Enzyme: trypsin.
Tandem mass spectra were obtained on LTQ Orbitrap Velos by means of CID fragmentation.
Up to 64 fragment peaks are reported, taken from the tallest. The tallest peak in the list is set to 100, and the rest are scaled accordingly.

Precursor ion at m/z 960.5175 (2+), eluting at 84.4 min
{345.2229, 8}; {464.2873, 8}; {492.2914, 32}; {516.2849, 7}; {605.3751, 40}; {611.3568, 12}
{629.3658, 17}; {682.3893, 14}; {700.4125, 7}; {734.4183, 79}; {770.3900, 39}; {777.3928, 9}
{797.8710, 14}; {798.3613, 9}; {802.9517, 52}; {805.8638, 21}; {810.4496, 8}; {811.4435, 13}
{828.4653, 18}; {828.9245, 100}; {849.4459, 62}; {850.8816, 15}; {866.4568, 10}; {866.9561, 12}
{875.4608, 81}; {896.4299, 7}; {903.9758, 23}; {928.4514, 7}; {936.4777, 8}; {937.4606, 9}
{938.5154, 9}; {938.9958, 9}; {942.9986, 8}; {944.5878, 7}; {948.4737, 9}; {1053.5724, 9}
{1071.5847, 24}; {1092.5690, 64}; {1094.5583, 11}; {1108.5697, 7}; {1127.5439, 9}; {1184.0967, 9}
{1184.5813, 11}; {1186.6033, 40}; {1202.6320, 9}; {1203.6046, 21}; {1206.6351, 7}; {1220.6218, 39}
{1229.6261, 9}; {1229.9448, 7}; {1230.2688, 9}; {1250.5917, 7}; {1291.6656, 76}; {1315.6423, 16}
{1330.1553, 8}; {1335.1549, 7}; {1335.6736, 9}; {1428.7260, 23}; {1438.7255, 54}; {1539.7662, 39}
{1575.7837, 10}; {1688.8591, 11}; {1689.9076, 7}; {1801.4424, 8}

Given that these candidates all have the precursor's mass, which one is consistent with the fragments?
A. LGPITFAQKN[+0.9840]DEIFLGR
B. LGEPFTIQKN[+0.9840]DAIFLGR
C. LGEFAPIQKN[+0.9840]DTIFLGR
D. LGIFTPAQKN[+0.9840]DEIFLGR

The answer is A. Matched b and y ion counts: 22 for A, 9 for B, 10 for C and 19 for D.

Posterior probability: 99%
Peak assignments: {"345.22": "y3", "464.29": "b5-H2O", "492.29": "y4", "605.38": "y5", "611.36": "b6-H2O", "629.37": "b6", "682.39": "b7-H2O", "700.41": "b7", "734.42": "y6", "770.39": "y13++", "810.45": "b8-H2O", "811.44": "b8-NH3", "828.47": "b8", "849.45": "y7", "866.46": "y15-H2O++", "866.96": "y15-NH3++", "875.46": "y15++", "903.98": "y16++", "1053.57": "b10-H2O", "1071.58": "b10", "1092.57": "y9", "1186.60": "b11", "1202.63": "y10-H2O", "1203.60": "y10-NH3", "1220.62": "y10", "1291.67": "y11", "1315.64": "b12", "1428.73": "b13", "1438.73": "y12", "1539.77": "y13", "1575.78": "b14", "1688.86": "b15"}